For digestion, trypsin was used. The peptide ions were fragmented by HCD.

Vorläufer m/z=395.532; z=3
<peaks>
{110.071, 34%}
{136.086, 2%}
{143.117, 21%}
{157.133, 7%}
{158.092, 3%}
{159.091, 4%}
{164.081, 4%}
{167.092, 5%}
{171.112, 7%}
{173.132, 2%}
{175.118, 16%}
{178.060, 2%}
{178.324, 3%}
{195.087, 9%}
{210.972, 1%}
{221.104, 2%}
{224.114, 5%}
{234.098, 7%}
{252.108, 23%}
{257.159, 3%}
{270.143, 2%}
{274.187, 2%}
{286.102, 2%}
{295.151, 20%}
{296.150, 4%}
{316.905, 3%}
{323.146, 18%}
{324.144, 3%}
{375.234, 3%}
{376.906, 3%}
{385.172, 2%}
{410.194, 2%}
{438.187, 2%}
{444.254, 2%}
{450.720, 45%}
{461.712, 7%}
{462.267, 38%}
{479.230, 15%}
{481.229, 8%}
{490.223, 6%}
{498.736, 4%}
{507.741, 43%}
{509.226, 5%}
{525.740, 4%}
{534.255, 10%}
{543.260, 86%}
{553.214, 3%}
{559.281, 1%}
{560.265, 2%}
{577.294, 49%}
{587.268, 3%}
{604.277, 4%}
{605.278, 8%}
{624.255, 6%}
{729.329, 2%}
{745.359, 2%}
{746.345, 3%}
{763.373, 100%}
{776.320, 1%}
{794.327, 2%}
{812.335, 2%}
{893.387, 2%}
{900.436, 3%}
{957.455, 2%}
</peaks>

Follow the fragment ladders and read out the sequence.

Precursor m/z = 395.532, charge = 3+, neutral mass = 1183.574 Da.

Reading the y ions from the C-terminus, with water plus a proton (19.018) as the start:
y1 175.118: +156.100 = R
y2 274.187: +99.069 = V
y3 375.234: +101.047 = T
y4 462.267: +87.033 = S
y5 577.294: +115.027 = D
y6 763.373: +186.079 = W
y7 900.436: +137.063 = H
y8 957.455: +57.019 = G
From: last y ion; to: whole peptide (MH+); difference: 227.13 = a gap that could be A + R, or L/I + N, or Q + V

Reading, N- to C-terminus: {227.13}GHWDSTVR (unresolved stretches are given as masses).

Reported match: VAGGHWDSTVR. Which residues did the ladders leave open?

227.13 Da is VAG, whose residues add up to 227.127.
Peptide mass: 1183.573 Da (calculated).

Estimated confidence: secure
Labelled peaks:
- y1, 175.118
- y2, 274.187
- y3, 375.234
- y4, 462.267
- y5, 577.294
- y6, 763.373
- y7, 900.436
- y7(2+), 450.720
- y8, 957.455
- y8(2+), 479.230
- y9(2+), 507.741
- y10(2+), 543.260
- b2, 171.112
- y1-17, 158.092
- y2-17, 257.159
- y4-18, 444.254
- y5-18, 559.281
- y5-17, 560.265
- y6-18, 745.359
- y6-17, 746.345
- y9-18(2+), 498.736
- y10-18(2+), 534.255
- b9-18, 893.387
- a2, 143.117
- internal GH-28, 167.092
- internal GH, 195.087
- internal GGH, 252.108
- internal HW-28, 296.150
- internal AGGH, 323.146
- internal HW, 324.144
- internal GGHW, 438.187
- H immonium, 110.071
- W immonium, 159.091